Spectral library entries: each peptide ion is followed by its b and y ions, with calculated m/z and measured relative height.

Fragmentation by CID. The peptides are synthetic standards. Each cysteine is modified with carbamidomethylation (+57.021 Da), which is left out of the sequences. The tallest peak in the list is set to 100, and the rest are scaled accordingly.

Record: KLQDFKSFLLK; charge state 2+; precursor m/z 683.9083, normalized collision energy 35
- m/z: 242.19, rel: 8, label: b2
- m/z: 260.20, rel: 8, label: y2
- m/z: 370.24, rel: 6, label: b3
- m/z: 373.28, rel: 6, label: y3
- m/z: 424.24, rel: 2, label: b7^2
- m/z: 441.78, rel: 2, label: y7^2
- m/z: 485.27, rel: 27, label: b4
- m/z: 499.29, rel: 2, label: y8^2
- m/z: 520.35, rel: 7, label: y4
- m/z: 554.31, rel: 41, label: b9^2
- m/z: 563.32, rel: 17, label: y9^2
- m/z: 607.38, rel: 17, label: y5
- m/z: 610.86, rel: 22, label: b10^2
- m/z: 619.86, rel: 100, label: y10^2
- m/z: 632.34, rel: 15, label: b5

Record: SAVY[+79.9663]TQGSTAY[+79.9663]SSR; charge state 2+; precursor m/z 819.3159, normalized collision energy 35
- m/z: 258.14, rel: 7, label: b3
- m/z: 349.18, rel: 15, label: y3
- m/z: 426.17, rel: 13, label: y7^2
- m/z: 501.17, rel: 54, label: b4
- m/z: 518.71, rel: 2, label: y9^2
- m/z: 592.21, rel: 40, label: y4
- m/z: 602.22, rel: 20, label: b5
- m/z: 663.25, rel: 54, label: y5
- m/z: 690.75, rel: 46, label: y11^2
- m/z: 730.28, rel: 52, label: b6
- m/z: 740.28, rel: 58, label: y12^2
- m/z: 764.30, rel: 41, label: y6
- m/z: 775.80, rel: 16, label: y13^2
- m/z: 787.30, rel: 100, label: b7
- m/z: 851.33, rel: 41, label: y7
- m/z: 874.33, rel: 8, label: b8
- m/z: 908.35, rel: 91, label: y8
- m/z: 975.38, rel: 4, label: b9
- m/z: 1036.41, rel: 18, label: y9
- m/z: 1046.42, rel: 12, label: b10
- m/z: 1137.46, rel: 75, label: y10
- m/z: 1289.45, rel: 20, label: b11
- m/z: 1376.48, rel: 1, label: b12
- m/z: 1380.49, rel: 13, label: y11
- m/z: 1463.51, rel: 17, label: b13

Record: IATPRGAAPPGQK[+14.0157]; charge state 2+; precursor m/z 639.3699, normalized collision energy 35
- m/z: 185.13, rel: 1, label: b2
- m/z: 286.18, rel: 4, label: b3
- m/z: 289.19, rel: 4, label: y2
- m/z: 306.18, rel: 1, label: y6^2
- m/z: 341.70, rel: 1, label: y7^2
- m/z: 346.21, rel: 3, label: y3
- m/z: 383.23, rel: 3, label: b4
- m/z: 418.24, rel: 4, label: b9^2
- m/z: 443.26, rel: 26, label: y4
- m/z: 448.26, rel: 2, label: y9^2
- m/z: 466.77, rel: 5, label: b10^2
- m/z: 495.28, rel: 20, label: b11^2
- m/z: 496.79, rel: 31, label: y10^2
- m/z: 539.33, rel: 49, label: b5
- m/z: 540.31, rel: 90, label: y5
- m/z: 547.31, rel: 29, label: y11^2
- m/z: 559.31, rel: 8, label: b12^2
- m/z: 582.83, rel: 11, label: y12^2
- m/z: 596.35, rel: 7, label: b6
- m/z: 611.35, rel: 25, label: y6
- m/z: 667.39, rel: 9, label: b7
- m/z: 682.39, rel: 3, label: y7
- m/z: 738.43, rel: 100, label: b8
- m/z: 739.41, rel: 46, label: y8
- m/z: 835.48, rel: 13, label: b9
- m/z: 895.51, rel: 2, label: y9
- m/z: 932.53, rel: 4, label: b10
- m/z: 989.55, rel: 21, label: b11
- m/z: 992.56, rel: 13, label: y10
- m/z: 1093.61, rel: 5, label: y11
- m/z: 1117.61, rel: 48, label: b12
- m/z: 1164.65, rel: 2, label: y12

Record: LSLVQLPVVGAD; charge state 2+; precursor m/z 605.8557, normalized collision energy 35
- m/z: 205.08, rel: 4, label: y2
- m/z: 262.10, rel: 9, label: y3
- m/z: 361.17, rel: 15, label: y4
- m/z: 413.28, rel: 11, label: b4
- m/z: 460.24, rel: 2, label: y5
- m/z: 541.33, rel: 33, label: b5
- m/z: 557.29, rel: 100, label: y6
- m/z: 654.42, rel: 74, label: b6
- m/z: 670.38, rel: 35, label: y7
- m/z: 798.44, rel: 15, label: y8
- m/z: 850.54, rel: 22, label: b8
- m/z: 897.50, rel: 2, label: y9
- m/z: 949.61, rel: 24, label: b9
- m/z: 1006.63, rel: 6, label: b10

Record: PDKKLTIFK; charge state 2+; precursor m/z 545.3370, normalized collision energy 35
- m/z: 213.09, rel: 10, label: b2
- m/z: 294.18, rel: 11, label: y2
- m/z: 341.18, rel: 9, label: b3
- m/z: 342.21, rel: 2, label: b6^2
- m/z: 398.75, rel: 2, label: b7^2
- m/z: 407.27, rel: 7, label: y3
- m/z: 439.30, rel: 100, label: y7^2
- m/z: 469.28, rel: 4, label: b4
- m/z: 472.28, rel: 15, label: b8^2
- m/z: 496.81, rel: 20, label: y8^2
- m/z: 508.31, rel: 16, label: y4
- m/z: 582.36, rel: 6, label: b5
- m/z: 621.40, rel: 30, label: y5
- m/z: 683.41, rel: 5, label: b6
- m/z: 749.49, rel: 43, label: y6
- m/z: 796.49, rel: 14, label: b7
- m/z: 877.59, rel: 32, label: y7
- m/z: 943.56, rel: 22, label: b8
- m/z: 992.61, rel: 8, label: y8

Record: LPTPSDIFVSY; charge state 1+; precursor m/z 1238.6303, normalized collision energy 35
- m/z: 409.24, rel: 2, label: b4
- m/z: 496.28, rel: 13, label: b5
- m/z: 515.25, rel: 6, label: y4
- m/z: 611.30, rel: 47, label: b6
- m/z: 628.33, rel: 3, label: y5
- m/z: 724.39, rel: 38, label: b7
- m/z: 830.39, rel: 2, label: y7
- m/z: 871.46, rel: 39, label: b8
- m/z: 927.45, rel: 70, label: y8
- m/z: 970.52, rel: 100, label: b9
- m/z: 1028.49, rel: 11, label: y9
- m/z: 1057.56, rel: 92, label: b10
- m/z: 1125.55, rel: 17, label: y10

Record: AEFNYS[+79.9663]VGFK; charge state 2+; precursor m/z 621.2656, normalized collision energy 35
- m/z: 201.09, rel: 18, label: b2
- m/z: 294.18, rel: 3, label: y2
- m/z: 348.16, rel: 8, label: b3
- m/z: 351.20, rel: 28, label: y3
- m/z: 447.69, rel: 2, label: y7^2
- m/z: 450.27, rel: 14, label: y4
- m/z: 462.20, rel: 10, label: b4
- m/z: 521.23, rel: 100, label: y8^2
- m/z: 585.75, rel: 14, label: y9^2
- m/z: 780.33, rel: 25, label: y6
- m/z: 792.26, rel: 2, label: b6
- m/z: 891.33, rel: 2, label: b7
- m/z: 894.38, rel: 31, label: y7
- m/z: 948.35, rel: 2, label: b8
- m/z: 1041.44, rel: 58, label: y8
- m/z: 1095.42, rel: 4, label: b9

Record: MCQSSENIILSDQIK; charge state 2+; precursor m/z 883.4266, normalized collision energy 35
- m/z: 292.08, rel: 7, label: b2
- m/z: 388.26, rel: 4, label: y3
- m/z: 420.14, rel: 7, label: b3
- m/z: 503.28, rel: 20, label: y4
- m/z: 507.17, rel: 6, label: b4
- m/z: 590.31, rel: 81, label: y5
- m/z: 594.20, rel: 3, label: b5
- m/z: 703.40, rel: 100, label: y6
- m/z: 723.24, rel: 5, label: b6
- m/z: 737.89, rel: 11, label: y13^2
- m/z: 816.48, rel: 93, label: y7
- m/z: 817.91, rel: 38, label: y14^2
- m/z: 837.29, rel: 8, label: b7
- m/z: 929.57, rel: 15, label: y8
- m/z: 950.37, rel: 39, label: b8
- m/z: 1043.61, rel: 32, label: y9
- m/z: 1063.45, rel: 32, label: b9
- m/z: 1172.65, rel: 20, label: y10
- m/z: 1176.54, rel: 32, label: b10
- m/z: 1259.68, rel: 24, label: y11
- m/z: 1263.57, rel: 10, label: b11
- m/z: 1346.72, rel: 32, label: y12
- m/z: 1378.60, rel: 5, label: b12
- m/z: 1474.77, rel: 20, label: y13
- m/z: 1506.66, rel: 4, label: b13
- m/z: 1619.74, rel: 7, label: b14

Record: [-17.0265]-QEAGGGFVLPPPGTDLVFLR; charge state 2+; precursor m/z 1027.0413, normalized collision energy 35
- m/z: 435.27, rel: 2, label: y3
- m/z: 483.18, rel: 6, label: b6
- m/z: 606.34, rel: 1, label: y11^2
- m/z: 630.25, rel: 22, label: b7
- m/z: 729.32, rel: 50, label: b8
- m/z: 762.45, rel: 1, label: y6
- m/z: 814.46, rel: 1, label: y15^2
- m/z: 842.40, rel: 36, label: b9
- m/z: 842.97, rel: 22, label: y16^2
- m/z: 871.49, rel: 1, label: y17^2
- m/z: 939.46, rel: 1, label: b10
- m/z: 971.53, rel: 1, label: y19^2
- m/z: 1017.57, rel: 1, label: y9
- m/z: 1114.63, rel: 2, label: y10
- m/z: 1211.68, rel: 100, label: y11
- m/z: 1324.76, rel: 10, label: y12
- m/z: 1423.83, rel: 1, label: y13
- m/z: 1618.81, rel: 1, label: b17